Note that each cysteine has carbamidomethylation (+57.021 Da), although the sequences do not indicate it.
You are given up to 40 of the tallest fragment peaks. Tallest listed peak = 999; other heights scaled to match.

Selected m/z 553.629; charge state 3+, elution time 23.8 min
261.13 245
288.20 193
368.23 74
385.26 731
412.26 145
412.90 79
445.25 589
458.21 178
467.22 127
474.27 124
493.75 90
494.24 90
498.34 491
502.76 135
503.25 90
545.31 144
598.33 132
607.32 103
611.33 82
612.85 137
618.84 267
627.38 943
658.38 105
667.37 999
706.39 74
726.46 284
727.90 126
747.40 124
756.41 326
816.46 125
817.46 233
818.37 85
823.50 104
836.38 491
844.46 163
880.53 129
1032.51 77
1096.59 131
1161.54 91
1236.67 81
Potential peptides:
  FGTEKSEGPVELPLR | 99%
Elemental formula: C74H119N19O24 | Theoretical neutral mass: 1657.8675 Da | Explained intensity: 56% | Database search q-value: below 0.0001 | Protein's organism: Myxococcus xanthus
Matched peaks: 288.20 is y2+ | 385.26 is y3+ | 498.34 is y4+ | 627.38 is y5+ | 726.46 is y6+ | 823.50 is y7+ | 412.26 is y7++ | 880.53 is y8+ | 1096.59 is y10+ | 612.85 is y11++ | 727.90 is y13++ | 756.41 is y14++ | 836.38 is b8+ | 467.22 is b9++ | 1032.51 is b10+ | 1161.54 is b11+ | 368.23 is y3-NH3+ | 747.40 is y14-H2O++ | 818.37 is b8-H2O+ | 458.21 is b9-H2O++

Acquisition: Source species: Myxococcus xanthus DK 1622. Conditions of this sample: strain: DK1622 background; material: cells. Proteins were digested with trypsin. The measurements used Orbitrap Exploris 480 as the mass spectrometer and HCD for fragmentation.